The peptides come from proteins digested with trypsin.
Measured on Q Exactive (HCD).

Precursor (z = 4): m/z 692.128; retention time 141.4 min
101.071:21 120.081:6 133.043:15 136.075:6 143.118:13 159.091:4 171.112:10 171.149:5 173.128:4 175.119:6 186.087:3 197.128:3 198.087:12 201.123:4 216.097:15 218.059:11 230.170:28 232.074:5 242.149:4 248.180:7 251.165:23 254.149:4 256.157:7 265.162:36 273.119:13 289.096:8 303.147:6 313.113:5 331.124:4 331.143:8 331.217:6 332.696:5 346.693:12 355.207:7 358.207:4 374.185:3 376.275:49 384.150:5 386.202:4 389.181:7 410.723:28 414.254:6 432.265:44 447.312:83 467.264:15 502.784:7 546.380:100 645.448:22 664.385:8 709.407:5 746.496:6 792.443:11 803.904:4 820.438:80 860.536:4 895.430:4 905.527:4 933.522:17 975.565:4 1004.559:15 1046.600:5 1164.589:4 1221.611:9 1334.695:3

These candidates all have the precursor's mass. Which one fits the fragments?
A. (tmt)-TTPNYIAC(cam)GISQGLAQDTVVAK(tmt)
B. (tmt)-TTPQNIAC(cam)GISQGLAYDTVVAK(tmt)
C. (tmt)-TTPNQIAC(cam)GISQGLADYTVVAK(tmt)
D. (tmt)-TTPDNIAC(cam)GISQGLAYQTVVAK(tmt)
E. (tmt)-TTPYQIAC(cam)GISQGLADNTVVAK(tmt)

Selected: E, (tmt)-TTPYQIAC(cam)GISQGLADNTVVAK(tmt). Series b and y, matched ions: 7 for A, 7 for B, 7 for C, 8 for D and 16 for E.

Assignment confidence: 0.99
Fragment matches: 101.071 is imm Q | 133.043 is imm C(cam) | 136.075 is imm Y | 143.118 is internal-GI-28 | 171.112 is internal-GI | 173.128 is internal-IS-28 | 186.087 is internal-QG | 198.087 is internal-SQ-18 | 201.123 is internal-IS | 216.097 is internal-SQ | 218.059 is internal-C(cam)G | 230.170 is cleaved tag | 232.074 is internal-AC(cam) | 242.149 is internal-QI | 273.119 is internal-SQG | 289.096 is internal-AC(cam)G | 313.113 is internal-DNT-18 | 331.124 is internal-DNT | 331.143 is internal-C(cam)GI | 331.217 is b1 | 376.275 is y1 | 386.202 is internal-GISQ | 389.181 is internal-PYQ | 414.254 is b2-18 | 432.265 is b2 | 447.312 is y2 | 546.380 is y3 | 645.448 is y4 | 746.496 is y5 | 792.443 is y14-18(2+) | 820.438 is b5 | 860.536 is y6 | 905.527 is a6 | 933.522 is b6 | 975.565 is y7 | 1004.559 is b7 | 1046.600 is y8 | 1164.589 is b8 | 1221.611 is b9 | 1334.695 is b10